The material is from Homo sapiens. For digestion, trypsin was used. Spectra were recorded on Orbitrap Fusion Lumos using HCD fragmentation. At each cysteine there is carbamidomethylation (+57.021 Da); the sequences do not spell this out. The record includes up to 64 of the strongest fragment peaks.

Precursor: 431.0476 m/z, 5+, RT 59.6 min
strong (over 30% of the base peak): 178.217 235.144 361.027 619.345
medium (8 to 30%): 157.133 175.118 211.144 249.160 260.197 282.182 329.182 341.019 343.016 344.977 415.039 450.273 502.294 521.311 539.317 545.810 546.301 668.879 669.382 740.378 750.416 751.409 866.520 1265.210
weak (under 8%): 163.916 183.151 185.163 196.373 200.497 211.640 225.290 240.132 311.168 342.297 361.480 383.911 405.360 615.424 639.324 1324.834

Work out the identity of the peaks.
- 260.197: y2
- 615.424: y4
- 866.520: y6
- 502.294: y7^2+
- 545.810: y8^2+
- 619.345: y9^2+
- 668.879: y10^2+
- 750.416: y11^2+
- 539.317: b5
- 240.132: b2-H2O
- 450.273: b4-H2O
- 521.311: b5-H2O
- 282.182: int. PLA
- 669.382: y10^2+ isotope

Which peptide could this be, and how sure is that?
1) EKPLALYVFSHNHK(gg)LIK | good, 95%

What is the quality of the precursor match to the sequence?
Since the calculated m/z is 431.0473, the error works out to +0.7 ppm.

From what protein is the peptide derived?
Aldehyde dehydrogenase family 3 member A2 (ALDH3A2, P51648), residues 356 to 372.